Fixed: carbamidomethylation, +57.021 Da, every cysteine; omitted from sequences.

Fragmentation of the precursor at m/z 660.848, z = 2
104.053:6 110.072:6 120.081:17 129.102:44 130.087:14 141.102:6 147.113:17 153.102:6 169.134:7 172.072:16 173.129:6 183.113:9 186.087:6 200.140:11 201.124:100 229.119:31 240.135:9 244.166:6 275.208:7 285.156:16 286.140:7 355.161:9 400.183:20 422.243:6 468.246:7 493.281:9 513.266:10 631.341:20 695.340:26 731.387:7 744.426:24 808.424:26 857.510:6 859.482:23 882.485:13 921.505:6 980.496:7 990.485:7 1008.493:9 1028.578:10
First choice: DIGNIISDAM(ox)KK (prob. 0.99)
Mods: oxidation on M10; Chemical formula: C55H97N15O20S; Theoretical neutral mass: 1319.6755 Da; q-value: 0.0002; Source protein: 60 kDa heat shock protein, mitochondrial (Hspd1, P63038); Residues: 181-192; Organism: Mus musculus; Neutral mass: 1319.681 Da
Fragment matches: imm(M) 104.053, y1-H2O 129.102, y1-NH3 130.087, y1 147.113, internal GN 172.072, a2 201.124, b2 229.119, y2 275.208, internal IGN 285.156, b3 286.140, b4 400.183, y3 422.243, y4 493.281, b5 513.266, y6-CH4SO 631.341, y6 695.340, y7-CH4SO 744.426, y7 808.424, y8-CH4SO 857.510, y8 921.505, y10-CH4SO 1028.578

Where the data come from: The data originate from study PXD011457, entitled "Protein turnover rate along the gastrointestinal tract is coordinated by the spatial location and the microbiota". This sample is of Mus musculus origin. Sample conditions: fraction: SAX fraction pH 11. The enzyme used for digestion was trypsin. The experiment used HCD for fragmentation.